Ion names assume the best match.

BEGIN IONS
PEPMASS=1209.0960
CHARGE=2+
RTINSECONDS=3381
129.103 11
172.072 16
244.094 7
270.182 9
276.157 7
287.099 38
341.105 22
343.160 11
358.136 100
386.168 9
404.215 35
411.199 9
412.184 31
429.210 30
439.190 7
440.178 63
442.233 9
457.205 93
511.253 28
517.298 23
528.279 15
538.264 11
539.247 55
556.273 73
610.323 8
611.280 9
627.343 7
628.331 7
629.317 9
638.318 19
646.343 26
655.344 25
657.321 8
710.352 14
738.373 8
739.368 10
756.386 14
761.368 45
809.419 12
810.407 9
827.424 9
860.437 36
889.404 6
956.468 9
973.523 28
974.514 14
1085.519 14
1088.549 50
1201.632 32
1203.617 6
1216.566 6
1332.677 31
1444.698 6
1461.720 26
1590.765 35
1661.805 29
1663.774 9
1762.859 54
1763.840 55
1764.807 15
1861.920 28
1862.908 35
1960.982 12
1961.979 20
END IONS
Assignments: 276.157 y2+, 404.215 y4+, 517.298 y5+, 646.343 y6+, 761.368 y7+, 860.437 y8+, 973.523 y9+, 1088.549 y10+, 1201.632 y11+, 1332.677 y12+, 1461.720 y13+, 1590.765 y14+, 1661.805 y15+, 1762.859 y16+, 1861.920 y17+, 1960.982 y18+, 172.072 b2+, 287.099 b3+, 358.136 b4+, 457.205 b5+, 556.273 b6+, 655.344 b7+, 756.386 b8+, 827.424 b9+, 956.468 b10+, 1085.519 b11+, 1216.566 b12+, 129.103 y1-H2O+, 628.331 y6-H2O+, 629.317 y6-NH3+, 1444.698 y13-NH3+, 439.190 b5-H2O+, 440.178 b5-NH3+, 538.264 b6-H2O+, 539.247 b6-NH3+, 638.318 b7-NH3+, 738.373 b8-H2O+, 739.368 b8-NH3+, 809.419 b9-H2O+, 810.407 b9-NH3+, 429.210 a5+, 528.279 a6+, 244.094 internal GDA, 270.182 internal AVV, 343.160 internal GDAV, 1862.908 y17+ iso1, 1961.979 y18+ iso1
Candidate: NGDAVVVTAEEMIDIVDELGAEK
Chance of being right: 0.99
Alternative assignments: nothing close
Modifications: none
Formula: C102H169N25O40S
Calculated mass: 2416.1679 Da
Precursor mass error: +3.9 ppm
Share of listed intensity explained: 83%
Bond coverage: 19 of 22
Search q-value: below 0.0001
From protein: CBS domain-containing protein (MMP1359, Q6LXJ1)
Position in protein: 13-35
Species: Methanococcus maripaludis
Observed mass: 2416.177 Da

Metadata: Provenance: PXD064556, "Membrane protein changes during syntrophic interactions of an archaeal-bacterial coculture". Organisms in this study: Nitratidesulfovibrio vulgaris str. Hildenborough and Methanococcus maripaludis S2. The sample: treatment: monoculture; material: whole cells; medium: CCMA medium, anaerobic, 37 °C; time: stationary phase. Enzyme used for proteolysis: trypsin. The spectra come from Orbitrap Exploris 480, and fragmentation was by HCD.